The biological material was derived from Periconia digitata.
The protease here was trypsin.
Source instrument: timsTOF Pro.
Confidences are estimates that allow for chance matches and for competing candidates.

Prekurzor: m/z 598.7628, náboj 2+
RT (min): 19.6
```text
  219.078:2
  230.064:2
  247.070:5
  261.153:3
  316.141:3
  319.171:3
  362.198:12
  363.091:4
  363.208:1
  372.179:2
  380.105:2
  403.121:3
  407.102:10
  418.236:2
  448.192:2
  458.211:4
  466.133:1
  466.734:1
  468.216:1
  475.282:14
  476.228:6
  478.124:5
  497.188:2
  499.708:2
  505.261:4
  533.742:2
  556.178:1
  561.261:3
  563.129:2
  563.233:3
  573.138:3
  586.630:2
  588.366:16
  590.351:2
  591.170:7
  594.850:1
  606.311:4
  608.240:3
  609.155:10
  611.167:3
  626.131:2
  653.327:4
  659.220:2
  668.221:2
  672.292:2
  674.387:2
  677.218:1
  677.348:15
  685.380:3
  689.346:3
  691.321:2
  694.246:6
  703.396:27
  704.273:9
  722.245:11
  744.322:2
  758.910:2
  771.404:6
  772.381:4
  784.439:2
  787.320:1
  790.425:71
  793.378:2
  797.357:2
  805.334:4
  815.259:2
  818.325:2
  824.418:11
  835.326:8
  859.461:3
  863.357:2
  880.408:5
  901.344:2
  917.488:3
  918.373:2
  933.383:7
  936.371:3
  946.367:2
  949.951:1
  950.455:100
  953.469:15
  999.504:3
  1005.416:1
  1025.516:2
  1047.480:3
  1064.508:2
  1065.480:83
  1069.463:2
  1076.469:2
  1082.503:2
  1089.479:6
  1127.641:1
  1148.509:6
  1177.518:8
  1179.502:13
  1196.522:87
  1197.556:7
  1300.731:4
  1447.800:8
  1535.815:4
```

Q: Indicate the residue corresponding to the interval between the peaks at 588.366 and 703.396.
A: The gap comes to 115.030. The residue that fits is aspartate (D), residue mass 115.027.

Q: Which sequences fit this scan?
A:
#1 MDC(+57.02)SDILTNK | 0.99

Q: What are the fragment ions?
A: 950.455: y8, 1196.522: precursor, 1065.480: y9, 790.425: y7, 703.396: y6, 588.366: y5, 475.282: y4, 362.198: y3, 722.245: b6, 407.102: b3, 609.155: b5, 835.326: b7, 694.246: a6, 247.070: b2, 363.091: int(DC(+57.02)S), 1047.480: y9-18, 685.380: y6-18, 936.371: b8, 261.153: y2, 918.373: b8-18, 219.078: a2